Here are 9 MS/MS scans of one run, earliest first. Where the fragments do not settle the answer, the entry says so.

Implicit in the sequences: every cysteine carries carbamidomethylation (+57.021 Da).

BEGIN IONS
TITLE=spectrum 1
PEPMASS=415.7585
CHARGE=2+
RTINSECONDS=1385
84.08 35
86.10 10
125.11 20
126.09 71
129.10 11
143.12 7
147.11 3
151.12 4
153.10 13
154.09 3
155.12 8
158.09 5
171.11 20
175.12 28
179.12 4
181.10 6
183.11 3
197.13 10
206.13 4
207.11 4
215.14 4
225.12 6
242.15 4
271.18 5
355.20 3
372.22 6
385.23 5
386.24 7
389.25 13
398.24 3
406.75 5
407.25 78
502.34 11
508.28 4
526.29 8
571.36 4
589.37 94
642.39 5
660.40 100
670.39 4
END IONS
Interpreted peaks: 84.08 (imm. K-NH3), 86.10 (imm. L/I), 143.12 (a1), 158.09 (y1-NH3), 171.11 (b1), 175.12 (y1), 197.13 (int. IT-H2O), 215.14 (int. IT), 225.12 (b2-NH3), 242.15 (b2), 271.18 (y2-NH3), 372.22 (y3-NH3), 389.25 (y3), 406.75 (prec-H2O 2+), 407.25 (prec-NH3 2+), 502.34 (y4), 526.29 (b5-NH3), 571.36 (y5-H2O), 589.37 (y5), 642.39 (y6-H2O), 660.40 (y6)
Likeliest peptide: [+42.0106]-KASITIR
Conf.: fairly high
Other contenders: n/a
Modified residues: acetylation on the N-terminus; Elemental formula: C36H67N11O11

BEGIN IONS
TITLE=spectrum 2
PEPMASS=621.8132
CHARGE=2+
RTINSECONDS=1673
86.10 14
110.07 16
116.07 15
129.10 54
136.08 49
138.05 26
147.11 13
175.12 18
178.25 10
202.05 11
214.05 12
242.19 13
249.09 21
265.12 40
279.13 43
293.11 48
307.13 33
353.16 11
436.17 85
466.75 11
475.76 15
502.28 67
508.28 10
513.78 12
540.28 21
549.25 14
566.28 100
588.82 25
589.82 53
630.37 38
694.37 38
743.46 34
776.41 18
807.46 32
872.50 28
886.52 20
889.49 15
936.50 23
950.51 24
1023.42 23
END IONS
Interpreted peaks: 86.10 (imm. L/I), 136.08 (imm. Y), 175.12 (y1), 242.19 (int. LK), 265.12 (a2), 293.11 (b2), 436.17 (b3), 466.75 (y7-H2O 2+), 475.76 (y7 2+), 502.28 (y4-CH4SO), 508.28 (y8-CH4SO 2+), 540.28 (y8 2+), 549.25 (b4), 566.28 (y4), 589.82 (prec-CH4SO 2+), 630.37 (y5-CH4SO), 694.37 (y5), 743.46 (y6-CH4SO), 807.46 (y6), 886.52 (y7-CH4SO), 950.51 (y7)
Likeliest peptide: YEE[+14.0157]LKPM[+15.9949]FR
Conf.: fairly high
Other contenders: n/a
Modified residues: methylation on E3 and oxidation on M7; Elemental formula: C57H87N13O16S

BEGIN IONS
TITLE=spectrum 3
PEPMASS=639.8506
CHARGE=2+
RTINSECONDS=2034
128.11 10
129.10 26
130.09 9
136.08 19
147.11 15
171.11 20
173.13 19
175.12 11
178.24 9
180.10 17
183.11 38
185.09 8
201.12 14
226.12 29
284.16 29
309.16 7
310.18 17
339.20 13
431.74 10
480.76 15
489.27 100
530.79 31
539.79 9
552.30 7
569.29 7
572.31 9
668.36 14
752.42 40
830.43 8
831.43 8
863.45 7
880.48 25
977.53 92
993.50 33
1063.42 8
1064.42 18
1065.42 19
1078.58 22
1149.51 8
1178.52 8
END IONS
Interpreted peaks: 129.10 (y1-H2O), 130.09 (y1-NH3), 136.08 (imm. Y), 147.11 (y1), 173.13 (a2), 183.11 (b2-H2O), 201.12 (b2), 226.12 (int. PQ), 284.16 (b3-H2O), 310.18 (y2), 339.20 (int. PQI), 431.74 (y7-H2O 2+), 480.76 (y8-NH3 2+), 489.27 (y8 2+), 530.79 (y9-H2O 2+), 539.79 (y9 2+), 552.30 (y4), 569.29 (int. PQISE[+14.0157]), 668.36 (int. PQISE[+14.0157]V), 752.42 (y6), 863.45 (y7-NH3), 880.48 (y7), 977.53 (y8), 1078.58 (y9)
Likeliest peptide: VTTPQISE[+14.0157]VYK
Conf.: fairly high
Other contenders: n/a
Modified residues: methylation on E8; Elemental formula: C58H95N13O19

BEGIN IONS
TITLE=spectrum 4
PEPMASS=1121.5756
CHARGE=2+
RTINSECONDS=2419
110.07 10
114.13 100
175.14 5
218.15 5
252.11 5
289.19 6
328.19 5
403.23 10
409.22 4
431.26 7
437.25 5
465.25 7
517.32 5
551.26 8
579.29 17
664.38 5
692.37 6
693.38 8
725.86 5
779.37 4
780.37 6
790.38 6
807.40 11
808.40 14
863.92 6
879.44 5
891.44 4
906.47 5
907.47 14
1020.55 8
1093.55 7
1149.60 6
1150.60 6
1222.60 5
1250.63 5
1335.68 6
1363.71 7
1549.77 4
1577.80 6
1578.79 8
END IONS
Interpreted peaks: 110.07 (imm. H), 879.44 (b8), 1363.71 (y12)
Likeliest peptide: EGHIKDAQN[+0.9840]IDVLKDTFAAR
Conf.: very low
Other contenders: EGHIKDAQNIDVLKDTFAAR[+0.9840], very low
Positional isomers that this scan does not fully resolve.

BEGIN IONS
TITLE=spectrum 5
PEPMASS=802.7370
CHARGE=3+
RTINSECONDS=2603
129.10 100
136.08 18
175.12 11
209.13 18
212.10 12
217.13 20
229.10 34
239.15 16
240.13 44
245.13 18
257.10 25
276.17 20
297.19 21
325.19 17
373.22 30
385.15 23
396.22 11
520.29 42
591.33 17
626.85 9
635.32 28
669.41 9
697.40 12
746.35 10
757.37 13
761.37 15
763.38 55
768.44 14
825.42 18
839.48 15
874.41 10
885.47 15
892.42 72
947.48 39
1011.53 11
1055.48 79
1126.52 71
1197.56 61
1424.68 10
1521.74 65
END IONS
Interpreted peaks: 136.08 (imm. Y), 175.12 (y1), 212.10 (int. PGG), 217.13 (int. PF-CO), 240.13 (int. Q[-17.0265]K), 245.13 (int. PF), 276.17 (y2), 325.19 (int. PGGI), 373.22 (int. KPF), 385.15 (b3), 396.22 (int. PGGIA), 520.29 (y4), 635.32 (y5), 746.35 (y6-NH3), 757.37 (b6), 761.37 (y14 2+), 763.38 (y6), 825.42 (y15 2+), 874.41 (y7-H2O), 885.47 (b7), 892.42 (y7), 947.48 (y17 2+), 1011.53 (y18 2+), 1055.48 (y8), 1126.52 (y9), 1197.56 (y10), 1424.68 (y13), 1521.74 (y14)
Likeliest peptide: CIQ[-17.0265]KPFKPGGIAAYEQDMLTR
Conf.: low
Other contenders: n/a

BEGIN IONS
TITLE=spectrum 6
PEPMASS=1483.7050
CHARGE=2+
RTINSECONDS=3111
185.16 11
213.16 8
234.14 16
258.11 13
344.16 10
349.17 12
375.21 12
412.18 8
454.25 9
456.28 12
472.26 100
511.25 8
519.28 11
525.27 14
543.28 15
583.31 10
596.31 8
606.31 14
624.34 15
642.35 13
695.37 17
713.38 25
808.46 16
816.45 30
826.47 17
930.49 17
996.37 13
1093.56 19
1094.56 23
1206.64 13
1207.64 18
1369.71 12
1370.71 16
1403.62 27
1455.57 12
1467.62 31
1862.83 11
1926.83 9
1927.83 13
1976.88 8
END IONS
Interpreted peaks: 185.16 (int. LV-CO), 213.16 (int. LV), 258.11 (b3), 375.21 (y3), 454.25 (y4-H2O), 472.26 (y4), 525.27 (b6-H2O), 543.28 (b6), 624.34 (b7-H2O), 642.35 (b7), 695.37 (b8-H2O), 713.38 (b8), 808.46 (b9-H2O), 826.47 (b9), 1403.62 (y12-CH4SO), 1467.62 (y12), 1862.83 (y16-CH4SO), 1926.83 (y16), 1927.83 (y16 isotope), 1976.88 (y17-CH4SO)
Likeliest peptide: GEALTAVALVNPFSQPDYM[+15.9949]NETEPPMK as its M+1 isotope
Conf.: fairly high
Other contenders: n/a
Modified residues: oxidation on M19; Elemental formula: C130H201N31O44S2

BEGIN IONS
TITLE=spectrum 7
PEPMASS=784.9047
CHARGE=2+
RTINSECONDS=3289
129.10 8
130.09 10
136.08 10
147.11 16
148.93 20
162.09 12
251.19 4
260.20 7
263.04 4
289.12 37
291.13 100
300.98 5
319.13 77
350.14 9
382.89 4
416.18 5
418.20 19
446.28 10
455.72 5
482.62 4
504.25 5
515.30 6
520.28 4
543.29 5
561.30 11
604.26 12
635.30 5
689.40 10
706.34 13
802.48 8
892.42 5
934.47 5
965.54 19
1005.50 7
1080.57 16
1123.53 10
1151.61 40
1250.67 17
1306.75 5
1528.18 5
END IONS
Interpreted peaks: 129.10 (y1-H2O), 130.09 (y1-NH3), 136.08 (imm. Y), 147.11 (y1), 260.20 (y2), 291.13 (a2), 319.13 (b2), 350.14 (int. ADY), 418.20 (b3), 446.28 (y3), 520.28 (int. DYLK), 543.29 (y4-H2O), 561.30 (y4), 604.26 (b5), 689.40 (y5), 802.48 (y6), 965.54 (y7), 1080.57 (y8), 1123.53 (b9), 1151.61 (y9), 1250.67 (y10)
Likeliest peptide: [+26.0157]-EYVADYLKDWIK
Conf.: fairly high
Other contenders: n/a
Modified residues: an acetaldehyde adduct on the N-terminus

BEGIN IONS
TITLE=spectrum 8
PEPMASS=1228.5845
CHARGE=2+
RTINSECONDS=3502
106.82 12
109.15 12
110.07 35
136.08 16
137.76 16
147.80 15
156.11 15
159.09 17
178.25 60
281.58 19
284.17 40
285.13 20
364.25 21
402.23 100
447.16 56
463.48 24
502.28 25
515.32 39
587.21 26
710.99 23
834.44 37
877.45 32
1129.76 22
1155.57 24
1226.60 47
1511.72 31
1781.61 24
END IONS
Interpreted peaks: 402.23 (y4), 447.16 (int. PSM[+15.9949]D), 515.32 (y5), 587.21 (b6-H2O), 834.44 (y8), 1155.57 (y11), 1226.60 (y12), 1511.72 (y15)
Likeliest peptide: ASPSM[+15.9949]DVGALGDIASSFGFDLPTGK
Conf.: fairly high
Other contenders: n/a
Modified residues: oxidation on M5; Elemental formula: C107H166N26O38S

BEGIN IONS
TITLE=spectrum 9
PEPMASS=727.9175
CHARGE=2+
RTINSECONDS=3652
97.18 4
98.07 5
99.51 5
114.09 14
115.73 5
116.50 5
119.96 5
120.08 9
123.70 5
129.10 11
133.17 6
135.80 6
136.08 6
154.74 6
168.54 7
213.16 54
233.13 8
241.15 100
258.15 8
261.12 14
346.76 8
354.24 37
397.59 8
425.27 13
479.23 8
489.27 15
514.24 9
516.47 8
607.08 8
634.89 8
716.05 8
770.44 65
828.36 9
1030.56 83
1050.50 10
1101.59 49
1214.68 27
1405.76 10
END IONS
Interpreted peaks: 114.09 (a1), 129.10 (y1-H2O), 136.08 (imm. Y), 213.16 (a2), 233.13 (int. PY-CO), 241.15 (b2), 261.12 (int. PY), 354.24 (b3), 425.27 (b4), 489.27 (y4), 770.44 (y7), 1030.56 (y9), 1101.59 (y10), 1214.68 (y11)
Likeliest peptide: [+42.0106]-VVIAPYPAINDLK
Conf.: very low
Other contenders: n/a

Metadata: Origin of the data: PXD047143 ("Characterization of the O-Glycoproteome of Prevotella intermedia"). The sample analysed here came from Prevotella intermedia ATCC 25611 = DSM 20706. Sample conditions: strain: ATCC 25611. The peptides come from proteins digested with trypsin. The instrument used was Orbitrap Fusion Lumos.